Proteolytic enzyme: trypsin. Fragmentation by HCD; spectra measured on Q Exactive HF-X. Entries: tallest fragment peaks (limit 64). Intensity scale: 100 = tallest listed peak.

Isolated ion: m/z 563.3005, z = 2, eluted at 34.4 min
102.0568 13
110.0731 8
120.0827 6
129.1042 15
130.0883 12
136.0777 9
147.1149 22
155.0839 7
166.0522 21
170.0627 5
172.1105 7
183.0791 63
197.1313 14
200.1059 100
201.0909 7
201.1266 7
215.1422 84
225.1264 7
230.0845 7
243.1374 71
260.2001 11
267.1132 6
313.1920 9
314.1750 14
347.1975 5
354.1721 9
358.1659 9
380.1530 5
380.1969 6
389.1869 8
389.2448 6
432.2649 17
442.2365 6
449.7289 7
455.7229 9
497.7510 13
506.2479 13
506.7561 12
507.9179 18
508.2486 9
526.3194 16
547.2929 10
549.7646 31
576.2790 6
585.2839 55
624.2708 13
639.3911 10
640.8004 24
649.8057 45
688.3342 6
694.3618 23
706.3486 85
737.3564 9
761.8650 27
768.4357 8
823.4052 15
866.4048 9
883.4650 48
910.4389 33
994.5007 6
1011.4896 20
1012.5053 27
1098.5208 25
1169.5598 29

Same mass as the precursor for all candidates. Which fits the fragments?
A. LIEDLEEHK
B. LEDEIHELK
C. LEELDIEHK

LEDEIHELK, candidate B. b and y ions that find a matching peak: 3 for A, 13 for B and 6 for C.

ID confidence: near certain
Fragment assignments:
immonium E	102.06
immonium H	110.07
y1-H2O+	129.10
y1-NH3+	130.09
y1+	147.11
a2+	215.14
b2-H2O+	225.13
b2+	243.14
y2+	260.20
b3+	358.17
int. EIH	380.20
y3+	389.24
y7++	442.24
y8-H2O++	497.75
y8++	506.76
y5+	639.39
b6+	737.36
y6+	768.44
b7+	866.40
y7+	883.47
y8-H2O+	994.50
y8+	1012.51